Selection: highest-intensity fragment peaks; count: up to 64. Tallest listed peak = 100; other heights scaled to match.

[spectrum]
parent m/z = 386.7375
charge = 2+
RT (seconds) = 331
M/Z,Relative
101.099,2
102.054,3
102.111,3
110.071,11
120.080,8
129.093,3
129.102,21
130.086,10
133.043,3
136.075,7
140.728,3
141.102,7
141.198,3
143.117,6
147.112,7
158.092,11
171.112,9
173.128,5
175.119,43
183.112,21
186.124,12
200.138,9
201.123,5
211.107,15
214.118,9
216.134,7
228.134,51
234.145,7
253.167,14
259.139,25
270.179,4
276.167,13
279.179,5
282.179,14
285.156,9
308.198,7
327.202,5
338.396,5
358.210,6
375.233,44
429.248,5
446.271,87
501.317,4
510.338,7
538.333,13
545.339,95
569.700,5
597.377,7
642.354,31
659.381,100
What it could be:
- INVAVTR - 0.99
Modifications: none
Error: +0.2 ppm
Bond coverage: 6 of 6
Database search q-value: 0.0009
Precursor neutral mass: 771.460 Da
Stretches of unproven order: none
Assignments:
143.12	internal VA-CO
158.09	y1-NH3
171.11	internal VA
173.13	internal VT-CO
175.12	y1
183.11	internal VT-H2O
186.12	internal NV-CO
200.14	a2
201.12	internal VT
211.11	b2-NH3
214.12	internal NV
228.13	b2
259.14	y2-NH3
270.18	internal VAV
276.17	y2
285.16	internal NVA
327.20	b3
358.21	y3-NH3
375.23	y3
429.25	y4-NH3
446.27	y4
545.34	y5
642.35	y6-NH3
659.38	y6

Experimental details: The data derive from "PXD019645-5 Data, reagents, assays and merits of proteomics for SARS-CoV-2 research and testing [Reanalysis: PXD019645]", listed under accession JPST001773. Digestion: trypsin. The instrument was Orbitrap Fusion Lumos.